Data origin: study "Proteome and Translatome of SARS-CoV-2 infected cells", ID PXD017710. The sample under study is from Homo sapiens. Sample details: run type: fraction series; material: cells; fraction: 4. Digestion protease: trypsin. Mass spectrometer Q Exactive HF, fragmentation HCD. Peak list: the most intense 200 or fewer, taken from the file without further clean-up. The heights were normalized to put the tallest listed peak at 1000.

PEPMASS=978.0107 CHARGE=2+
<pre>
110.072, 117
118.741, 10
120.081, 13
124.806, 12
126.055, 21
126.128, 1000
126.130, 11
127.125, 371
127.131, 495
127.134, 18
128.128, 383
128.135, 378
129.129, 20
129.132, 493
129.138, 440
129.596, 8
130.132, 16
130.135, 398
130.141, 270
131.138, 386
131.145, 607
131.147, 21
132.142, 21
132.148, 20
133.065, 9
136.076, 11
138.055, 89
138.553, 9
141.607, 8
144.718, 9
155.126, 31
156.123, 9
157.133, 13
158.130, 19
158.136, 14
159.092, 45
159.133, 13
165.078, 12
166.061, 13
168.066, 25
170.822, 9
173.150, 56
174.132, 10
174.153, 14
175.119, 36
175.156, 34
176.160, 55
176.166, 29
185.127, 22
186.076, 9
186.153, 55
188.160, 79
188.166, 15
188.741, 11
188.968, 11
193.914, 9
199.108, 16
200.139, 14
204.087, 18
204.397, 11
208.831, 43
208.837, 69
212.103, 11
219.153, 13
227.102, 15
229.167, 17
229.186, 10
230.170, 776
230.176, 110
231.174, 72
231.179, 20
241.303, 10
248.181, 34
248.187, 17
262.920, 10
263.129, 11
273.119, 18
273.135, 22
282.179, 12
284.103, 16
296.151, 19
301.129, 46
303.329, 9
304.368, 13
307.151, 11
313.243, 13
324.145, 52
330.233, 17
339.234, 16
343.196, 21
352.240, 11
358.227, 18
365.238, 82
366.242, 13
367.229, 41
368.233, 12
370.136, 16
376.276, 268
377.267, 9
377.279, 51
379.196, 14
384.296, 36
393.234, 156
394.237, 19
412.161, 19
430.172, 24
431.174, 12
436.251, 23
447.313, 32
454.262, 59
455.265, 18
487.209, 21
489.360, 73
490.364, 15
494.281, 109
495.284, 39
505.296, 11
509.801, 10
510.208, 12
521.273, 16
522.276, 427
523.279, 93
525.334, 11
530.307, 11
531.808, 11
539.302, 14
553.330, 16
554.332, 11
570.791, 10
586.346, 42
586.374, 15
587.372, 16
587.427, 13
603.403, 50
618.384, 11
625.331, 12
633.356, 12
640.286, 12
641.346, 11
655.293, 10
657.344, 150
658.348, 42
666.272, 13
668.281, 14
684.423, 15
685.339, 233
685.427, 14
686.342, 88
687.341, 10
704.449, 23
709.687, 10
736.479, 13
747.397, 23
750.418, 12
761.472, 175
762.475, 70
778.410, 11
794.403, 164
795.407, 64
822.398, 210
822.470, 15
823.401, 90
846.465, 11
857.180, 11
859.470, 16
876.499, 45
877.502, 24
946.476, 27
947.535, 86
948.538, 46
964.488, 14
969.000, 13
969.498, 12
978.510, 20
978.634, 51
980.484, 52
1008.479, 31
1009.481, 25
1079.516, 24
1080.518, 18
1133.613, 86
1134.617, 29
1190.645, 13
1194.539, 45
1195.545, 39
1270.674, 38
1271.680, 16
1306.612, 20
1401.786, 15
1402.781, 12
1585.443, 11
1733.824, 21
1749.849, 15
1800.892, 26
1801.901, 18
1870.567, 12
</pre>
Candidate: [TMT6plex]-YEYHWADGTNIK[TMT6plex] 99%
Chemical formula: C85[13C]8H133N19[15N]2O25
Theoretical neutral mass: 1953.9991 Da
Explained intensity: 81%
Bond coverage: 11 of 11
Observed mass: 1954.007 Da
Residues whose order the peaks leave open: none
Annotation: {"376.276": "y1 +K[TMT6plex]", "489.360": "y2 +I", "603.403": "y3 +N", "704.449": "y4 +T", "761.472": "y5 +G", "876.499": "y6 +D", "947.535": "y7 +A", "1133.613": "y8 +W", "1270.674": "y9 +H", "393.234": "b1 +[TMT6plex]-Y", "522.276": "b2 +E", "685.339": "b3 +Y", "822.398": "b4 +H", "1008.479": "b5 +W", "1079.516": "b6 +A", "1194.539": "b7 +D", "586.374": "y3-17", "859.470": "y6-17", "365.238": "a1", "494.281": "a2", "657.344": "a3", "794.403": "a4", "980.484": "a5", "969.000": "precursor-18^2", "273.119": "internal GTN", "273.135": "internal YH-28", "296.151": "internal HW-28", "301.129": "internal YH", "324.145": "internal HW", "412.161": "internal EYH-18", "430.172": "internal EYH", "487.209": "internal YHW", "510.208": "internal HWAD", "110.072": "imm(H)", "136.076": "imm(Y)", "159.092": "imm(W)", "230.170": "whole tag", "126.128": "reporter ion", "126.130": "reporter ion", "127.125": "reporter ion", "127.131": "reporter ion", "127.134": "reporter ion", "128.128": "reporter ion", "128.135": "reporter ion", "129.129": "reporter ion", "129.132": "reporter ion", "129.138": "reporter ion", "130.132": "reporter ion", "130.135": "reporter ion", "130.141": "reporter ion", "131.138": "reporter ion", "131.145": "reporter ion", "131.147": "reporter ion", "132.142": "reporter ion M+1", "132.148": "reporter ion M+1", "231.174": "whole tag M+1", "366.242": "a1 M+1", "377.279": "y1 M+1", "394.237": "b1 M+1", "431.174": "internal EYH M+1", "490.364": "y2 M+1", "495.284": "a2 M+1", "523.279": "b2 M+1", "658.348": "a3 M+1", "686.342": "b3 M+1", "687.341": "b3 M+2", "762.475": "y5 M+1", "795.407": "a4 M+1", "823.401": "b4 M+1", "877.502": "y6 M+1", "948.538": "y7 M+1", "969.498": "precursor-18^2 M+1", "1009.481": "b5 M+1", "1080.518": "b6 M+1", "1134.617": "y8 M+1", "1195.545": "b7 M+1", "1271.680": "y9 M+1"}